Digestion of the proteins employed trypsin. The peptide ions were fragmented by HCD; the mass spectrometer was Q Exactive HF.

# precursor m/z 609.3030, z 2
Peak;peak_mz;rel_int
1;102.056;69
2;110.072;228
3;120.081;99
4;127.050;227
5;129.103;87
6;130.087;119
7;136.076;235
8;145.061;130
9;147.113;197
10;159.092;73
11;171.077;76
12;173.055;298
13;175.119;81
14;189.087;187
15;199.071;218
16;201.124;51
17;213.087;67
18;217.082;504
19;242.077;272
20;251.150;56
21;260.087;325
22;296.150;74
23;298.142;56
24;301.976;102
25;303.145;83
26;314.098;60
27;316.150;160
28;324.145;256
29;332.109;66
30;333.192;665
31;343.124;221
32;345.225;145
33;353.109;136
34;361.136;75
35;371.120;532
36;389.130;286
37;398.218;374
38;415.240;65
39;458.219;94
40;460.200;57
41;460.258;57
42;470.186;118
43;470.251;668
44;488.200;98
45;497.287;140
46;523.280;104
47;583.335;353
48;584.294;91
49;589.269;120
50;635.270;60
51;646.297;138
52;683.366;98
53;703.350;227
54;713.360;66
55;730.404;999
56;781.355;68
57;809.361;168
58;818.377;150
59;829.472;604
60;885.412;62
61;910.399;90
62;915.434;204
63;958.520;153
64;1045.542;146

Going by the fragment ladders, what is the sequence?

Precursor m/z = 609.3030, charge = 2+, neutral mass = 1216.591 Da.

The y-ion series, read from the C-terminus, with a start of 19.018 (water plus a proton):
y1 147.113: +128.095 = K
y2 333.192: +186.079 = W
y3 470.251: +137.059 = H
y4 583.335: +113.084 = L/I
y5 730.404: +147.069 = F
y6 829.472: +99.068 = V
y7 958.520: +129.048 = E
y8 1045.542: +87.022 = S
What is left from the last y ion to MH+: 172.06 = a gap, perhaps D + G

The b ladder begins at 1.007 (a proton) and is read from the N-terminus:
b2 173.055: +172.048 = a gap, perhaps D + G
b3 260.087: +87.032 = S
b4 389.130: +129.043 = E
b5 488.200: +99.070 = V
b6 635.270: +147.070 = F
b8 885.412: +250.142 = a gap, perhaps H + L/I
From the last b ion to the whole peptide (MH+, less water): 314.18 = a gap, perhaps K + W

Together the steps give <172.048>SEVFLHWK, with each open stretch written as its mass. Any L could be I.

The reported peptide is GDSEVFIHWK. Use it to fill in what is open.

- GD: calculated 172.048, observed 172.048
Calculated mass 1216.588 Da; observed 1216.591 Da.

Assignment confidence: firm, 99%
Ion assignments: 102.056 Imm-E, 110.072 Imm-H, 120.081 Imm-F, 129.103 y1-18, 130.087 y1-17, 145.061 a2, 147.113 y1, 159.092 Imm-W, 173.055 b2, 189.087 int(SE-28), 199.071 int(SE-18), 217.082 int(SE), 242.077 b3-18, 251.150 int(IH), 260.087 b3, 296.150 int(HW-28), 298.142 int(SEV-18), 314.098 int(DSE-18), 316.150 int(SEV), 324.145 int(HW), 332.109 int(DSE), 333.192 y2, 361.136 a4, 371.120 b4-18, 389.130 b4, 398.218 int(FIH), 415.240 y6^2+, 470.186 b5-18, 470.251 y3, 488.200 b5, 497.287 int(VFIH), 523.280 y8^2+, 583.335 y4, 584.294 int(FIHW), 635.270 b6, 730.404 y5, 829.472 y6, 885.412 b8, 958.520 y7, 1045.542 y8